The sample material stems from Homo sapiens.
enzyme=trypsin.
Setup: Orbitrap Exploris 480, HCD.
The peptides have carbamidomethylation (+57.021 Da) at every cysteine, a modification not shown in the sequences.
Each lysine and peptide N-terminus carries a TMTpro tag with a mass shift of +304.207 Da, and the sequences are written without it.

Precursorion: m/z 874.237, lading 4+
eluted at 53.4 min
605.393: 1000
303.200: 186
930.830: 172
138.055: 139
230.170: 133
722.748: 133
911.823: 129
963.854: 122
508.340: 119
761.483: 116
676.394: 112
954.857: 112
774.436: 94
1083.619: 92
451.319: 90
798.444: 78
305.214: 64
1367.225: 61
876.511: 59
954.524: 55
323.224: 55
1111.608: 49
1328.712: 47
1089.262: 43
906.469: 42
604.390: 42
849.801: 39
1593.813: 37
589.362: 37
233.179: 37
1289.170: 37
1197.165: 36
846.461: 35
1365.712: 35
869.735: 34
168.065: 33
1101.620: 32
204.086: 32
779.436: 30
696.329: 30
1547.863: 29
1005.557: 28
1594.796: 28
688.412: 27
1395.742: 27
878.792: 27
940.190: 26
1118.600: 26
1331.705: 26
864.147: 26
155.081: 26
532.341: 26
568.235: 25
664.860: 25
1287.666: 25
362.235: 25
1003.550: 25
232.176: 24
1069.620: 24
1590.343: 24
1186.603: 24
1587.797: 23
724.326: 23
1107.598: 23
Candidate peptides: {"GGLGSP[Oxidation]GPKGDKGEP[Oxidation]GGPGADGVPGK": 0.70}
Measured neutral mass: 3492.919 Da
Annotation:
605.393: 1000 (y(3))
303.200: 186 (y(3)++)
930.830: 172 (b(22)+++)
138.055: 139 (?)
230.170: 133 (?)
722.748: 133 (b(14)+++)
911.823: 129 (b(21)+++)
963.854: 122 (b(23)+++)
508.340: 119 (y(2))
761.483: 116 (y(5))
676.394: 112 (b(5))
954.857: 112 (?)
774.436: 94 (b(11)++)
1083.619: 92 (b(14)++)
451.319: 90 (y(1))
798.444: 78 (b(17)+++)
305.214: 64 (intact tag)
1367.225: 61 (b(21)++)
876.511: 59 (y(6))
954.524: 55 (?)
323.224: 55 (?)
1111.608: 49 (?)
1328.712: 47 (y(12))
1089.262: 43 (?)
906.469: 42 (?)
604.390: 42 (?)
849.801: 39 (b(19)+++)
1593.813: 37 (?)
589.362: 37 (b(4))
233.179: 37 (?)
1289.170: 37 (?)
1197.165: 36 (b(17)++)
846.461: 35 (b(7))
1365.712: 35 (?)
869.735: 34 (precursor-H2O++++)
168.065: 33 (?)
1101.620: 32 (y(9))
204.086: 32 (?)
779.436: 30 (b(16)+++)
696.329: 30 (?)
1547.863: 29 (b(11))
1005.557: 28 (?)
1594.796: 28 (?)
688.412: 27 (b(9)++)
1395.742: 27 (b(22)++)
878.792: 27 (?)
940.190: 26 (y(21)+++)
1118.600: 26 (?)
1331.705: 26 (?)
864.147: 26 (?)
155.081: 26 (int GP)
532.341: 26 (b(3))
568.235: 25 (?)
664.860: 25 (y(12)++)
1287.666: 25 (?)
362.235: 25 (b(1))
1003.550: 25 (?)
232.176: 24 (?)
1069.620: 24 (?)
1590.343: 24 (?)
1186.603: 24 (?)
1587.797: 23 (?)
724.326: 23 (?)
1107.598: 23 (?)